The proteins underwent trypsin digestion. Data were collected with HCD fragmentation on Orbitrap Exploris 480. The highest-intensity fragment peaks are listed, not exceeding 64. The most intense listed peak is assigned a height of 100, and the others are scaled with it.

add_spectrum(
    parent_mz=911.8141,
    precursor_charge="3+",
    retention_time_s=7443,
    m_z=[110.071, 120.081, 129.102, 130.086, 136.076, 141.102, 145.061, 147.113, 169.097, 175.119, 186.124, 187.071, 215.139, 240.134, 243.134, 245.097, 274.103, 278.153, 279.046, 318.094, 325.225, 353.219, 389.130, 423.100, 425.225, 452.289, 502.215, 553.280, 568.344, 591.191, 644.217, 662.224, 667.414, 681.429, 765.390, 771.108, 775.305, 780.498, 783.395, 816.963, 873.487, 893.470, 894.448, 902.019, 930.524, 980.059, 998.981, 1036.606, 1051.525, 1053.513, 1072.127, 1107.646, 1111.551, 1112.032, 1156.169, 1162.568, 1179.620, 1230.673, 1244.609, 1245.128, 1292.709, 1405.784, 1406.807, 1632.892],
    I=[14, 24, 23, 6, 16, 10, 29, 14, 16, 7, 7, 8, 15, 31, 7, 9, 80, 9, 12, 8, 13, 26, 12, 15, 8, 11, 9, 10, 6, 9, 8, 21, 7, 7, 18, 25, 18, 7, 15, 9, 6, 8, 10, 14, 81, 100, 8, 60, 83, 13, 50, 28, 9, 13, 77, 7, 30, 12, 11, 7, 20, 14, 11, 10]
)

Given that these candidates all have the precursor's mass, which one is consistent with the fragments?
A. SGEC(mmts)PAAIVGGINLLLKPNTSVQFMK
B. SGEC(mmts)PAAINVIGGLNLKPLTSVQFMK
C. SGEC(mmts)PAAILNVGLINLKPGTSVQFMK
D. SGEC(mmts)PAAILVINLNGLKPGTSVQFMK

Chosen: A (SGEC(mmts)PAAIVGGINLLLKPNTSVQFMK).

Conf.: very high
Peak labels: y18++ = 980.059; y9 = 1051.525; y17++ = 930.524; b3 = 274.103; y22++ = 1156.169; y19++ = 1036.606; y20++ = 1072.127; int(PAA) = 240.134; y10 = 1179.620; b2 = 145.061; y21++ = 1107.646; int(PAAI) = 353.219; F immonium = 120.081; y1-H2O = 129.102; b7 = 662.224; y11 = 1292.709; b8 = 775.305; int(PA) = 169.097; b4 = 423.100; y1 = 147.113; y16++ = 902.019; y12 = 1405.784; int(EC(mmts)) = 279.046; y23++ = 1230.673; int(C(mmts)PAA) = 389.130; int(PAAIV) = 452.289; y4 = 553.280; y14 = 1632.892; int(PA-CO) = 141.102; y2 = 278.153; b6 = 591.191; y14++ = 816.963; b7-H2O = 644.217; int(C(mmts)PA) = 318.094; int(GE) = 187.071; y3 = 425.225; y1-NH3 = 130.086; y15++ = 873.487